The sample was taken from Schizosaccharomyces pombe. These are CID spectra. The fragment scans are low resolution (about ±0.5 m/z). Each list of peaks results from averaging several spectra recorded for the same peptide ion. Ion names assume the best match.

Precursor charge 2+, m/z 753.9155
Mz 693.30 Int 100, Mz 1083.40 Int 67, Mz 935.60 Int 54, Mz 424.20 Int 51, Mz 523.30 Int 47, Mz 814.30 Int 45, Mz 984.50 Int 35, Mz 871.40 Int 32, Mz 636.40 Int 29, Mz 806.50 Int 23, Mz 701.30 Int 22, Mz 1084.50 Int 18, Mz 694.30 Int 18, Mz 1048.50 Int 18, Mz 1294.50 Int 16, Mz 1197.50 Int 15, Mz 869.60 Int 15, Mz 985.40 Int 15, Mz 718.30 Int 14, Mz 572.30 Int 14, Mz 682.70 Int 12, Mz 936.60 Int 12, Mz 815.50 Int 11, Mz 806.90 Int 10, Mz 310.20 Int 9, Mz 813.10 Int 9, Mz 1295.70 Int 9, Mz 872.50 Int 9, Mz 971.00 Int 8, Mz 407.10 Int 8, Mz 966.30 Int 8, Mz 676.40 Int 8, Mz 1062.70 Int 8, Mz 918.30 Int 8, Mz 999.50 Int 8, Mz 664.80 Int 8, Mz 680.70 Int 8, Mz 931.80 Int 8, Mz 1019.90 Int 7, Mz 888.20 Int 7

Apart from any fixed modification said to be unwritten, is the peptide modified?
No, nothing to report.

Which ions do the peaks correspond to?
m/z 424.20: y3+ +NYK
m/z 523.30: y4+ +V
m/z 636.40: y5+ +I
m/z 693.30: y6+ +G
m/z 806.50: y7+ +L
m/z 935.60: y8+ +E
m/z 1048.50: y9+ +I
m/z 1294.50: y11+ +DM
m/z 572.30: b5+
m/z 701.30: b6+ +E
m/z 814.30: b7+ +L
m/z 871.40: b8+ +G
m/z 984.50: b9+ +I
m/z 1083.40: b10+ +V
m/z 1197.50: b11+ +N
m/z 407.10: y3-NH3+
m/z 676.40: y6-NH3+
m/z 918.30: y8-NH3+
m/z 310.20: y2+ or b3-H2O+
m/z 694.30: y6+ isotope
m/z 872.50: b8+ isotope
m/z 936.60: y8+ isotope
m/z 985.40: b9+ isotope
m/z 1084.50: b10+ isotope
m/z 1295.70: y11+ isotope

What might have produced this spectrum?
1. VLDMIELGIVNYK	99%

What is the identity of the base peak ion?
Peak m/z 693.30 -> y6+: the last 6 residues (GIVNYK), charge 1+.